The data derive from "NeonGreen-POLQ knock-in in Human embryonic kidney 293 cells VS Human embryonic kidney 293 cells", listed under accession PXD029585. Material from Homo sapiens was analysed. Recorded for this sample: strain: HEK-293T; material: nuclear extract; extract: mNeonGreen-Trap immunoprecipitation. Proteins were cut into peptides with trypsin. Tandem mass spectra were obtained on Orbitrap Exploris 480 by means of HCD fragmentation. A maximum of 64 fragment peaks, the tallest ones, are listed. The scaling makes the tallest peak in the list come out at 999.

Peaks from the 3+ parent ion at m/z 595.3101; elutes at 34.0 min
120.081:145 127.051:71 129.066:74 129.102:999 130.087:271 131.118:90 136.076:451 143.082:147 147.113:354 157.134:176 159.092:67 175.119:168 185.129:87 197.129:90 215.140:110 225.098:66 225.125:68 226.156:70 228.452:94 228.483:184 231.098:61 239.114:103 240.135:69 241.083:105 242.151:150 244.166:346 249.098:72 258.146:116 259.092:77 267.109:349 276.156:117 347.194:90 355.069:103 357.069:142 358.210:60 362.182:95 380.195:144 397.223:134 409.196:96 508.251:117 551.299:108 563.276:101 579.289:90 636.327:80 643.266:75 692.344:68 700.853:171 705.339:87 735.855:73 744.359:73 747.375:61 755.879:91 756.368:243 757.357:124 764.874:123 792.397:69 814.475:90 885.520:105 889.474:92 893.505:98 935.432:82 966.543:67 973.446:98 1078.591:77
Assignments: [(129.102, "y1-H2O"), (130.087, "y1-NH3"), (143.082, "b2"), (147.113, "y1"), (226.156, "y2-H2O"), (244.166, "y2"), (358.210, "y3"), (636.327, "y11(2+)"), (692.344, "y12-NH3(2+)"), (700.853, "y12(2+)"), (705.339, "b13-NH3(2+)"), (755.879, "y13-H2O(2+)"), (756.368, "y13-NH3(2+)"), (764.874, "y13(2+)"), (814.475, "y7"), (885.520, "y8")]
Leading candidate: AALQEEEQASKQINPK
Confidence: 99%
Molecular formula: C75H126N22O28
Error: -1.5 ppm
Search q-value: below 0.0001
Order not shown by the fragments: E6-Q8, S10-I13